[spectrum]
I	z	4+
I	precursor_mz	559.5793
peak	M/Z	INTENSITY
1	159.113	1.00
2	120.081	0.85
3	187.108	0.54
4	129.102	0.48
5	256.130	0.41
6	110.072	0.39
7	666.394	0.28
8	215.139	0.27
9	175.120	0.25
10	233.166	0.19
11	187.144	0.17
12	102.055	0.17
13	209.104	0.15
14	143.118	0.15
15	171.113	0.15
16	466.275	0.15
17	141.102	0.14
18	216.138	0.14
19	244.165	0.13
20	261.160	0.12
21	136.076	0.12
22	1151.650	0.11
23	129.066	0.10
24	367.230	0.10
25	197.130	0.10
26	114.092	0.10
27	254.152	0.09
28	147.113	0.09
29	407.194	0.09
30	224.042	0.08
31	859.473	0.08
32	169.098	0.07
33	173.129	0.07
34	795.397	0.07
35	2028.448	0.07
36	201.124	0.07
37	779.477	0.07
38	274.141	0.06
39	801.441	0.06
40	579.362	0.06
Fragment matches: y1 +R (175.12), y3 +YK (466.28), y4 +I (579.36), y5 +S (666.39), y6 +I (779.48), b2 +VS (187.11), b3 +S (274.14), b2-H2O (169.10), b3-H2O (256.13), a2 (159.11), immonium E (102.06), immonium Y (136.08)
Peptide: VSSVLGLTISKEELISIYKR
Probability: 0.90
Modified residues: none; Chemical formula: C101H175N25O31; Calculated mass: 2234.2886 Da; Precursor error: -0.2 ppm; Cleavages seen: 7 of 19; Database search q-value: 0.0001; Source protein: Phenylalanine--tRNA ligase beta subunit (pheT, P17922); Residues: 421-440; Neutral mass: 2234.288 Da

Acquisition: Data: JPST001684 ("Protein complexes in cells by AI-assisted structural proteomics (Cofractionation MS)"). Taxon: Bacillus subtilis subsp. subtilis str. 168. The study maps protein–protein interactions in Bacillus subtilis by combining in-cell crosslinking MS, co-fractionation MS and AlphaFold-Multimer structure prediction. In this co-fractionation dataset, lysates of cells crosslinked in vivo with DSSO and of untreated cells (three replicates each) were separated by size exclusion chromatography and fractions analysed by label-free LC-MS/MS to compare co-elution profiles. Digestion of the proteins employed trypsin. Measurements were performed with Q Exactive as the instrument.